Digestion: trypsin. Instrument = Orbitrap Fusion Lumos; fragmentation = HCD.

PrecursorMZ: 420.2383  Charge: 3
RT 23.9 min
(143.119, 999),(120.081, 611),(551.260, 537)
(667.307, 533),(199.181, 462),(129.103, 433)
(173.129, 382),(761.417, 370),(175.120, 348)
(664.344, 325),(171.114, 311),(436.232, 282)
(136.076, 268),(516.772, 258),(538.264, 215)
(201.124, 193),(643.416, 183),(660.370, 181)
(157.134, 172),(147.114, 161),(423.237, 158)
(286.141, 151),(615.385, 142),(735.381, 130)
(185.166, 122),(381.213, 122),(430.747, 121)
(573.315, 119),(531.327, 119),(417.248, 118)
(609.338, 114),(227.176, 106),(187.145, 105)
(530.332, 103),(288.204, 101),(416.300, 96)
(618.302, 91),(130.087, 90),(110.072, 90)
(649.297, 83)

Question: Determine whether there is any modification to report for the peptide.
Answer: No, none.

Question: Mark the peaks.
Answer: 175.120 (y1), 288.204 (y2), 416.300 (y3), 531.327 (y4), 660.370 (y5), 761.417 (y6), 381.213 (y6++), 430.747 (y7++), 516.772 (y9++), 573.315 (y10++), 227.176 (b2), 199.181 (a2), 286.141 (int. LGD)

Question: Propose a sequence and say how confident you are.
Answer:
#1 ILGDVTEDKIR, 99%

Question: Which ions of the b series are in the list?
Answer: b2.

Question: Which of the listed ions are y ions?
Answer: y1, y2, y3, y4, y5, y6, y7, y9 and y10.